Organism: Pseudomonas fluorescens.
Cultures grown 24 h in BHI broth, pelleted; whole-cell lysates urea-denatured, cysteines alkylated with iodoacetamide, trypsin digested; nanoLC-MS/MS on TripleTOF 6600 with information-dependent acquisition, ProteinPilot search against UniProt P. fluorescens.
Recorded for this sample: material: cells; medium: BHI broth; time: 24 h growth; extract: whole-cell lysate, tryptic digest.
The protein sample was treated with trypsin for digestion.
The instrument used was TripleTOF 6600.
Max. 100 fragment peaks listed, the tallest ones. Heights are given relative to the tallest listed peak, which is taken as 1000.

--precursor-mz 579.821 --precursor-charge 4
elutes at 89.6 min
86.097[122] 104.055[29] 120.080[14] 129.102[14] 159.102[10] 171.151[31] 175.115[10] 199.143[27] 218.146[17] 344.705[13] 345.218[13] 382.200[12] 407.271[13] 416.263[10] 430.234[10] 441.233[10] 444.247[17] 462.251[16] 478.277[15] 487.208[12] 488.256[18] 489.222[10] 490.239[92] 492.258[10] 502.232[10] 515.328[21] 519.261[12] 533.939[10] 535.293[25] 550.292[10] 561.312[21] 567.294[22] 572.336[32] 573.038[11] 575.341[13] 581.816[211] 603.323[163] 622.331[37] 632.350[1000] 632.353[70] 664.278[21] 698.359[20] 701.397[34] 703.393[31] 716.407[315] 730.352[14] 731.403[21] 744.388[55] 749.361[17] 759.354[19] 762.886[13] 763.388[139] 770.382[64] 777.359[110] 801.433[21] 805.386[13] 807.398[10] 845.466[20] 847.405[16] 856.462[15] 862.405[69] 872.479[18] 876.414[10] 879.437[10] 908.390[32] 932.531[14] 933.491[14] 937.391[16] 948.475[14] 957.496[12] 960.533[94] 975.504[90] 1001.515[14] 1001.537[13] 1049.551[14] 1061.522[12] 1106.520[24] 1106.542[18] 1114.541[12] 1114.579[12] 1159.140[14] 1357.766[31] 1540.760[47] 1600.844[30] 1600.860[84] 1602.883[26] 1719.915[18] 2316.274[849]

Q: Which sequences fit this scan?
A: [Gln->pyro-Glu]-QAVAHLIPFIELEKGDKPEAK
Estimated confidence: 0.99
Also possible: none found

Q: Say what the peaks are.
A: 218.146 y2 | 444.247 y4 | 572.336 y5 | 744.388 y7 | 872.479 y8 | 1001.537 y9 | 622.331 y11(2+) | 1600.860 y14 | 490.239 b5 | 603.323 b6 | 716.407 b7 | 960.533 b9 | 129.102 y1-H2O | 492.258 y9-H2O(2+) | 932.531 a9 | 86.097 imm L/I | 120.080 imm F
Further peaks fit a co-eluting peptide: VVPYSAGMGLMPGGVFR, 3+, precursor 579.97. Ions: 199.143 b2 | 478.277 y4 | 632.350 y6 | 763.388 y7 | 805.386 b8 | 862.405 b9 | 933.491 y9 | 1106.542 b11